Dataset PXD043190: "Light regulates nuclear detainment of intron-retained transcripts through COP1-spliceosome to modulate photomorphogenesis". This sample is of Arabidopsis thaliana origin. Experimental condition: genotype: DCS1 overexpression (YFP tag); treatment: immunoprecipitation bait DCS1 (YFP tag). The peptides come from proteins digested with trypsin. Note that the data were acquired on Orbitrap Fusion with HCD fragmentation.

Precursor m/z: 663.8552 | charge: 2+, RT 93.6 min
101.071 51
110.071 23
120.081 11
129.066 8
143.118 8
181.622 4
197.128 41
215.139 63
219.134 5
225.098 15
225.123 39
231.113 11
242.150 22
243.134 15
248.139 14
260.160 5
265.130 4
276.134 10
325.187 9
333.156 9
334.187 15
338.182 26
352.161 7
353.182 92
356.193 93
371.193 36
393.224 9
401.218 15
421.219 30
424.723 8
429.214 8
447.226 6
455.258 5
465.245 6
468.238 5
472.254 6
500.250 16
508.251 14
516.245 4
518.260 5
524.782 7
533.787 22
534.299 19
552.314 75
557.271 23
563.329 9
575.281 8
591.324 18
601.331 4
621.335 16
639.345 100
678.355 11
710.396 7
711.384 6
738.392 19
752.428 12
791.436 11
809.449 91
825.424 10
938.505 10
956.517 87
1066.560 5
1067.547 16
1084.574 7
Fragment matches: y2 219.134, y3 356.193, y4 455.258, y5 552.314, y6 639.345, y7 752.428, y8 809.449, y9 956.517, y10 1084.574, b2 243.134, b3 371.193, b4 518.260, b5 575.281, y3-18 338.182, y5-18 534.299, y6-18 621.335, y8-18 791.436, y9-18 938.505, y10-18 1066.560, y10-17 1067.547, y10-18^2+ 533.787, b2-18 225.123, b3-18 353.182, b4-18 500.250, b5-18 557.271, a2 215.139, internal PV 197.128, internal HS 225.098, internal LQ 242.150, internal QF-28 248.139, internal QF 276.134, internal QFG 333.156, internal PVH 334.187, internal SPVH 421.219, Imm-Q 101.071, Imm-H 110.071, Imm-F 120.081
Suggested sequence: ELQFGISPVHSI
ID confidence: very high
Mods: none | Formula: C61H95N15O18 | Calculated monoisotopic mass: 1325.6980 Da | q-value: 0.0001 | Neutral mass: 1325.696 Da | Termini: one end was not made by the enzyme